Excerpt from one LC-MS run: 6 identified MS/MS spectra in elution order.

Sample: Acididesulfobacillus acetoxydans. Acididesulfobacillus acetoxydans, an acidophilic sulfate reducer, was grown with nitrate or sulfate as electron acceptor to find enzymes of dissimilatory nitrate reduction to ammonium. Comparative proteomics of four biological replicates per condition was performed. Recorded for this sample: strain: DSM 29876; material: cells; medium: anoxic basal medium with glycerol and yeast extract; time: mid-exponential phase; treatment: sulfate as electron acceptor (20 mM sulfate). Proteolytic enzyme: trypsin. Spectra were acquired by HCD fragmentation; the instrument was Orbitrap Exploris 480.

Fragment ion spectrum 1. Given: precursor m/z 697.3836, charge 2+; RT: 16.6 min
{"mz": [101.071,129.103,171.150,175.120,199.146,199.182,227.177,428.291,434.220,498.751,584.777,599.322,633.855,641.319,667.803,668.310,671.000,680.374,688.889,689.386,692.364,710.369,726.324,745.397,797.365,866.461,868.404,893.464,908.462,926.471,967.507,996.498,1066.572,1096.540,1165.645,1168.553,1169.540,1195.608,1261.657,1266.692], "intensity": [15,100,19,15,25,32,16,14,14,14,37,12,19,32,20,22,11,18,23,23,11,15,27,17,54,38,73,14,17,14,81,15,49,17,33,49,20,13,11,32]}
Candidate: VVVSTYQAVSGAGR, fairly high
Protein's organism: Acididesulfobacillus acetoxydans
Fragment ions:
101.071  Imm-Q
171.150  a2
175.120  y1
199.146  b2
599.322  y7-H2O
745.397  y8
908.462  y9
1096.540  y11
1195.608  y12
Probable second peptide in the scan: KTVVTGVEMFRK, charge 2, m/z 697.90; its peaks: b4 428.291, y5 710.369, y7 866.461, y8 967.507, y9 1066.572, y10 1165.645, y11 1266.692

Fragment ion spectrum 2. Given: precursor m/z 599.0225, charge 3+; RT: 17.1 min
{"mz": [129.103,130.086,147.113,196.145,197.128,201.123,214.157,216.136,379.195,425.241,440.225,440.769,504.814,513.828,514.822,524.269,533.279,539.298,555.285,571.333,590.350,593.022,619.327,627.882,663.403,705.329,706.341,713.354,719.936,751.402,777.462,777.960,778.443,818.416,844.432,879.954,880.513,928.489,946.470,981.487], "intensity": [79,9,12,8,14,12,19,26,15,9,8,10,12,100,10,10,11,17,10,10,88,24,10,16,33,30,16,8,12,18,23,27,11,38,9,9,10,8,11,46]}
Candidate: QIDLAIDPGRAEKIKK, fairly high
Protein's organism: Acididesulfobacillus acetoxydans
Fragment ions:
129.103  y1-H2O
130.086  y1-NH3
147.113  y1
214.157  a2
504.814  y9-H2O²⁺
513.828  y9²⁺
524.269  b5-NH3
571.333  y10²⁺
593.022  precursor-H2O³⁺
627.882  y11²⁺
663.403  y12²⁺
719.936  y13²⁺
751.402  b7-H2O
777.462  y14²⁺
777.960  y14²⁺ isotope

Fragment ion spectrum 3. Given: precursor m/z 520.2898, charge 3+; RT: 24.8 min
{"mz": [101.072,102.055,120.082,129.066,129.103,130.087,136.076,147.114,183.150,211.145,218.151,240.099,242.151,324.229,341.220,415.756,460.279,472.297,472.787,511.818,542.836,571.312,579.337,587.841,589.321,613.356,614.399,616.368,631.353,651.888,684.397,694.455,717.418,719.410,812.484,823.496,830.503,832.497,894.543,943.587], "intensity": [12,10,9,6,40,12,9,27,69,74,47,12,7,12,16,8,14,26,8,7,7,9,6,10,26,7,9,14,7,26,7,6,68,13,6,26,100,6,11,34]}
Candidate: QDELLQISYKPPK, fairly high
Protein's organism: Acididesulfobacillus acetoxydans
Fragment ions:
101.072  a1
102.055  Imm-E
129.103  y1-H2O
130.087  y1-NH3
136.076  Imm-Y
147.114  y1
341.220  y3
719.410  y6
832.497  y7

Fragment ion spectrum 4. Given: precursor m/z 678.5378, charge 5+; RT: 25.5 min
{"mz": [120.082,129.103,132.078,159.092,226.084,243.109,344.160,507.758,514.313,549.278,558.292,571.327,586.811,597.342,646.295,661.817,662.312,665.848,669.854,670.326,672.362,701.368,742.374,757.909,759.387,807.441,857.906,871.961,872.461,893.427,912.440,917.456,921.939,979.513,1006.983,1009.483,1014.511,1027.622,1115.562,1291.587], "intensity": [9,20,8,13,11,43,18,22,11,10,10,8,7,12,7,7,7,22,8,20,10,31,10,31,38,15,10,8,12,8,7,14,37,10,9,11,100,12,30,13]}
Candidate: AKESSPAASTWADESQEVLAGTGERELGGNGRK, fairly high
Protein's organism: Acididesulfobacillus acetoxydans
Fragment ions:
129.103  y1-H2O
159.092  Imm-W
558.292  y10²⁺
586.811  y11²⁺
665.848  y13²⁺
701.368  y14²⁺
742.374  b8
757.909  y15²⁺
807.441  y16²⁺
871.961  y17²⁺
872.461  y17²⁺ isotope
912.440  b10-H2O
979.513  y19²⁺

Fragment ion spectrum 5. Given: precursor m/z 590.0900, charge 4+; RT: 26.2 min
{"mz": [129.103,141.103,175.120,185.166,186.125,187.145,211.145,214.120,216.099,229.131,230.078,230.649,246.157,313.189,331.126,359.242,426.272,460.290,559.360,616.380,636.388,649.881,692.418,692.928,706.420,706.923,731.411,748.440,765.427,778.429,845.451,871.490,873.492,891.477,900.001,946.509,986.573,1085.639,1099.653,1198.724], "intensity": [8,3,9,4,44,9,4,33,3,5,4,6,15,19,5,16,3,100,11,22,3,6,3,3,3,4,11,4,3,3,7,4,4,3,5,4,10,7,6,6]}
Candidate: NVVLDKKFGSPLITNDGVTIAR, high
Protein's organism: Acididesulfobacillus acetoxydans
Fragment ions:
175.120  y1
186.125  a2
211.145  internal PL
214.120  b2
216.099  internal TN
229.131  y2-NH3
230.078  internal ND
230.649  y4²⁺
246.157  y2
313.189  b3
331.126  internal TND
359.242  y3
426.272  b4
460.290  y4
559.360  y5
616.380  y6
649.881  b12²⁺
706.420  b13²⁺
706.923  b13²⁺ isotope
731.411  y7
748.440  y21³⁺
845.451  y8
871.490  b16²⁺
891.477  b17-NH3²⁺
900.001  b17²⁺
946.509  y9

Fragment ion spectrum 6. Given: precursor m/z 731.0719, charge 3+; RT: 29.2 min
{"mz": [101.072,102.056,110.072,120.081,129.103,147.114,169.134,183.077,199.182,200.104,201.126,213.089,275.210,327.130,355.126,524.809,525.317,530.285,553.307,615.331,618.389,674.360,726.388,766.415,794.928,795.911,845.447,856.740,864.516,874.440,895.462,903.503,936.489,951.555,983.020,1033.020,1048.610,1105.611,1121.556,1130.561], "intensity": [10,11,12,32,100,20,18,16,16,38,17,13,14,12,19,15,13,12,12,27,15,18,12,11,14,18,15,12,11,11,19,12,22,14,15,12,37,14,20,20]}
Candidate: LLFKVSEEKDSALDEIQVK, fairly high
Protein's organism: Acididesulfobacillus acetoxydans
Fragment ions:
101.072  Imm-Q
102.056  Imm-E
120.081  Imm-F
129.103  y1-H2O
147.114  y1
199.182  a2
674.360  b12²⁺
795.911  y14²⁺
845.447  y15²⁺
983.020  y17²⁺